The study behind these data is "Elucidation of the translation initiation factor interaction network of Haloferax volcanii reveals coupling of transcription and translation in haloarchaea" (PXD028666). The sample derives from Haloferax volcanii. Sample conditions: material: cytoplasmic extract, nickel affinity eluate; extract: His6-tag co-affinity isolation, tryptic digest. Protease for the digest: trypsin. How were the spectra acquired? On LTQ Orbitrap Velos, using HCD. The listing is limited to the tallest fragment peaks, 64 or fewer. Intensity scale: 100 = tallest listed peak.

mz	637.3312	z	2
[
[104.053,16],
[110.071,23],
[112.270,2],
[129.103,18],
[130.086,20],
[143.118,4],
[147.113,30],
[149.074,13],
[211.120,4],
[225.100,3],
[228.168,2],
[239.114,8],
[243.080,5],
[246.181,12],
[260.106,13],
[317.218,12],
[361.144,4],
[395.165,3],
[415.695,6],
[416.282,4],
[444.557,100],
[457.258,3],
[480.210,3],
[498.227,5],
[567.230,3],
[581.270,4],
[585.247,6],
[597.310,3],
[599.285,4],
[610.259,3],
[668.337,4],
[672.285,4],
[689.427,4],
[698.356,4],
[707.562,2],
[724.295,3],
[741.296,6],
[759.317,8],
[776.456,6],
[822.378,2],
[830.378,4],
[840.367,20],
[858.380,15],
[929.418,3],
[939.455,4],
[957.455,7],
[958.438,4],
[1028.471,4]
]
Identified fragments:
147.113,y1
246.181,y2
317.218,y3
416.282,y4
689.427,y7
776.456,y8
457.258,y9++
260.106,b2
585.247,b5
672.285,b6
759.317,b7
858.380,b8
957.455,b9
1028.471,b10
129.103,y1-H2O
130.086,y1-NH3
243.080,b2-NH3
480.210,b4-H2O
567.230,b5-H2O
741.296,b7-H2O
840.367,b8-H2O
830.378,a8
211.120,internal TH-CO
225.100,internal HS
239.114,internal TH
104.053,imm. M
110.071,imm. H
Possible peptides:
1. MQTHSSSVVAVK 99%
Formula: C53H92N16O18S
Bond coverage: 10 of 11
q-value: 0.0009
Stretches of unproven order: M1-Q2